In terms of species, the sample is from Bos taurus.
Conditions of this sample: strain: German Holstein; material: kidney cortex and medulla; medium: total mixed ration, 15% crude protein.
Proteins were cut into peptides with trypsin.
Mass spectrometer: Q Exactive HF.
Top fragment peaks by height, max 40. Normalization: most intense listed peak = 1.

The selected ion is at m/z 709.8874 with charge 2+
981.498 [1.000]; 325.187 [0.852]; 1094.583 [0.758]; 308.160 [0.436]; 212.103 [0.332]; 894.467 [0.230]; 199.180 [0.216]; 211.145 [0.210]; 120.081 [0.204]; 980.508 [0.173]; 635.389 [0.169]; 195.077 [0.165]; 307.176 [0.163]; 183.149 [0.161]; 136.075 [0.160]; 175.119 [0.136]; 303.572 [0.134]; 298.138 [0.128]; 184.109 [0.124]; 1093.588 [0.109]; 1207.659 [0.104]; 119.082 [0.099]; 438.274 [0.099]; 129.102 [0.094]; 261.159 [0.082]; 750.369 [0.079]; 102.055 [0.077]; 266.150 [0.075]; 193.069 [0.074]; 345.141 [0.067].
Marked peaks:
  120.081 Imm-F
  175.119 y1
  183.149 internal-PI-CO
  184.109 a2
  195.077 b2-NH3
  211.145 internal-PI
  212.103 b2
  261.159 internal-LF
  307.176 b3-H2O
  308.160 b3-NH3
  325.187 b3
  438.274 b4
  635.389 y5
  894.467 y8
  981.498 y9
  1094.583 y10
  1207.659 y11
Candidate: NPIISSGN[Deamidated]SLFLR
Conf.: 95%
Formula: C63H103N17O20
Mass error: +2.6 ppm
Bonds covered: 6 of 12
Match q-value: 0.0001
Protein match: Cubilin (CUBN, F1MKV7)
Protein positions: 1585-1597
Observed mass: 1417.760 Da